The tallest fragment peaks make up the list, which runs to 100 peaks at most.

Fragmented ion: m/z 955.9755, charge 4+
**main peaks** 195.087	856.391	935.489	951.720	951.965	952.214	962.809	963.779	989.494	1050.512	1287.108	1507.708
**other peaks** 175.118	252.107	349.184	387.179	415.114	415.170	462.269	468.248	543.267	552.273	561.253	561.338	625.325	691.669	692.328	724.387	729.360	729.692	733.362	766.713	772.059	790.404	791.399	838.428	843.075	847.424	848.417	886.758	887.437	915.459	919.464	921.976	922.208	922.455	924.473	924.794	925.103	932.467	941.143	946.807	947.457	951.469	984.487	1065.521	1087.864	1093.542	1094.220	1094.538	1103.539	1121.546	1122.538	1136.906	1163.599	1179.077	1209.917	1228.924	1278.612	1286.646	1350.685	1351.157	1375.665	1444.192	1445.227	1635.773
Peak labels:
mz,ion
175.118,y1
195.087,b2
252.107,b3
349.184,y3
387.179,a4
415.170,b4
462.269,y4
468.248,y8^2
543.267,b5
552.273,b10-18^2
561.338,y5
625.325,b11^2
691.669,b18^3
724.387,y6
729.360,b19^3
729.692,b19^3 M+1
733.362,b13^2
772.059,b20^3
838.428,y7
848.417,b23^3
856.391,b8
886.758,b24^3
915.459,b16^2
935.489,y8
951.469,parent-18^4
951.720,parent-17^4
951.965,parent-17^4 M+1
952.214,parent-17^4 M+2
962.809,b26^3
984.487,b9
1050.512,y9
1093.542,b19^2
1103.539,b10-18
1121.546,b10
1163.599,y10
1278.612,y11
1350.685,b12
1375.665,y12-18
1507.708,y14
1635.773,y15
Possible sequences:
  HGGYKPTDKHKTDLNHENLKGGDDLDPNYVLSSR, probability 99%
Share of listed intensity explained: 67%
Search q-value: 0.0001
Protein match: Creatine kinase M-type (Ckm, P07310)
Taxon: Mus musculus
Observed mass: 3819.873 Da

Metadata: Species: Mus musculus. Sample details: material: tibialis anterior muscle (pooled); extract: diGly (K-ε-GG) ubiquitin remnant peptide enrichment. Proteolytic enzyme: trypsin. The instrument in this experiment was Orbitrap Fusion Lumos; ions were fragmented by HCD.